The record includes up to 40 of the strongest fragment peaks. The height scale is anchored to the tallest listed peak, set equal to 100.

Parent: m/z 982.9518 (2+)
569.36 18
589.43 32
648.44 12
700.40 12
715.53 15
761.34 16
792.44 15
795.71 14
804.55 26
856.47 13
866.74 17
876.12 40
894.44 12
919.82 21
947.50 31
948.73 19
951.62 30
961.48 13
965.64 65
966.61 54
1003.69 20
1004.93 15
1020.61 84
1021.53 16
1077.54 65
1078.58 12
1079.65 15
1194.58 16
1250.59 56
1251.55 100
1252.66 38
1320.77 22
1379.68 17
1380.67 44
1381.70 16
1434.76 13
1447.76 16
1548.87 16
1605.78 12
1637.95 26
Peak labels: nothing assigned
Putative IDs: unidentified
Precursor neutral mass: 1963.889 Da

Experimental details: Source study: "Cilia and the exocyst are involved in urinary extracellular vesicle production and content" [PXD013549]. Sample organism: Canis lupus familiaris. The sample: strain: MDCK; material: extracellular vesicles from conditioned medium; medium: MEM with 5% exosome-depleted FBS; extract: ultracentrifugation pellet, tryptic digest. Digested with trypsin. These spectra were measured on LTQ Orbitrap Elite. The fragment scans are low resolution (about ±0.5 m/z).